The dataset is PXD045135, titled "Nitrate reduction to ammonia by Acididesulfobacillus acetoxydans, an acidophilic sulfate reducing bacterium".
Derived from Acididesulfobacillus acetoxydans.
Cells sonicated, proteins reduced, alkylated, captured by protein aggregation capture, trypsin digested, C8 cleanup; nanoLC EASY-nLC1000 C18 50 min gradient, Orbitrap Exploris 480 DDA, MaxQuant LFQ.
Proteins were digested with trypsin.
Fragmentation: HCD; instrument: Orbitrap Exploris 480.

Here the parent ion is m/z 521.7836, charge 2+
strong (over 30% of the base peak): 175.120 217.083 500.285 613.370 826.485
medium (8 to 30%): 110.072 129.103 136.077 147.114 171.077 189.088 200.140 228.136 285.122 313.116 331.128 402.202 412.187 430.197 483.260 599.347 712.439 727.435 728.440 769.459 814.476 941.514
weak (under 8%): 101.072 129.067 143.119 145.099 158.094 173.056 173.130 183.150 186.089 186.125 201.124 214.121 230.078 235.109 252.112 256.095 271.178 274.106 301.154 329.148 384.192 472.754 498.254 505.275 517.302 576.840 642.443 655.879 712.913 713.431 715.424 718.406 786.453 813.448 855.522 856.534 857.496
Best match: TDGGVLPLDR
Assignment confidence: secure, 99%
Mass error: +6.9 ppm
Matched intensity: 63%
Cleavages seen: 7 of 9
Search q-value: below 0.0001
Organism: Acididesulfobacillus acetoxydans
Peaks accounted for: 175.120 y1 | 500.285 y4 | 613.370 y5 | 712.439 y6 | 769.459 y7 | 826.485 y8 | 941.514 y9 | 217.083 b2 | 274.106 b3 | 331.128 b4 | 430.197 b5 | 158.094 y1-NH3 | 483.260 y4-NH3 | 256.095 b3-H2O | 313.116 b4-H2O | 412.187 b5-H2O | 189.088 a2 | 402.202 a5 | 173.056 internal-DG | 214.121 internal-GGV | 230.078 internal-DGG | 329.148 internal-DGGV